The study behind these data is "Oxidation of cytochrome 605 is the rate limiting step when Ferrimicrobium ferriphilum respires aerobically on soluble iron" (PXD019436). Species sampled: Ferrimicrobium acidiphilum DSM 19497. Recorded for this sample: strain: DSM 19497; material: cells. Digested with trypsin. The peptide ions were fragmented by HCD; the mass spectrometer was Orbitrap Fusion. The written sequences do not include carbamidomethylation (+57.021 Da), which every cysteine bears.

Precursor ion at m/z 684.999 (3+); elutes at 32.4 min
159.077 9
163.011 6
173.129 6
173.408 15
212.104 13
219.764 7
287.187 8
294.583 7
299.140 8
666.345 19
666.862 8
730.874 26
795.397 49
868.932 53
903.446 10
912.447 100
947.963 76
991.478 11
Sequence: ASASFEELRDESQTVIDR
Estimated probability: 90%
Competing matches: none found
Modifications: none
Theoretical neutral mass: 2051.9760 Da
Bonds covered: 6 of 17
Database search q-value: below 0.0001
Source protein: Uncharacterized protein (FEAC_21220, A0A0D8FS95)
Protein positions: 19-36
Protein's organism: Ferrimicrobium acidiphilum
Neutral mass: 2051.975 Da
Specificity: one end was not made by the enzyme
Stretches of unproven order: A1-S2, E7-R9, D10-R18
Labelled peaks: 730.874 (y12 2+) | 795.397 (y13 2+) | 868.932 (y14 2+) | 912.447 (y15 2+) | 947.963 (y16 2+) | 159.077 (b2) | 991.478 (b9) | 903.446 (y15-H2O 2+) | 212.104 (b3-H2O) | 299.140 (b4-H2O)